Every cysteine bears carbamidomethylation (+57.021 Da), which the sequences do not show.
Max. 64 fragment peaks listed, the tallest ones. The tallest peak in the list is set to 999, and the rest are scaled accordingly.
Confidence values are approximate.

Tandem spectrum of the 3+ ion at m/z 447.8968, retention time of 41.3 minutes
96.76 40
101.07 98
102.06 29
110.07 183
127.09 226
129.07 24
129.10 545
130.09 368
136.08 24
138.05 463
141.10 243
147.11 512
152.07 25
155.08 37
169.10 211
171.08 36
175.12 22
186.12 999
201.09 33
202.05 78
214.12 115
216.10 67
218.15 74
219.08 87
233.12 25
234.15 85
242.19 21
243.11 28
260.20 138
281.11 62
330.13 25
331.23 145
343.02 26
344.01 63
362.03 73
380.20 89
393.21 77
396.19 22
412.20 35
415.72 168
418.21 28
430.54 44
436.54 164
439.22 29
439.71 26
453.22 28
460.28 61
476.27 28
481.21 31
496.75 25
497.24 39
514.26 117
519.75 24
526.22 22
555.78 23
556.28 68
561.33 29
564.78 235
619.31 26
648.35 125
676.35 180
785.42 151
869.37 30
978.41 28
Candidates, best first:
#1 NVTNQHSTEALK (confident, 99%)
Monoisotopic mass: 1340.6684 Da | Mass error: +0.1 ppm | Bonds covered: 9 of 11 | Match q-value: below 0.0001 | Precursor neutral mass: 1340.669 Da
Ions assigned:
147.11	y1
260.20	y2
331.23	y3
460.28	y4
561.33	y5
648.35	y6
785.42	y7
393.21	y7^2+
514.26	y9^2+
564.78	y10^2+
214.12	b2
129.10	y1-H2O
130.09	y1-NH3
242.19	y2-H2O
555.78	y10-H2O^2+
556.28	y10-NH3^2+
186.12	a2
201.09	internal EA
216.10	internal TN
243.11	internal NQ
481.21	internal TNQH
101.07	imm Q
102.06	imm E
110.07	imm H

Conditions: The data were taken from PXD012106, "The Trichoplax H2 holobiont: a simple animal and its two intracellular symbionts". Organism: Trichoplax sp. H2. Experimental condition: material: whole animals. Digestion was done with trypsin. Recorded with HCD fragmentation (instrument: Q Exactive).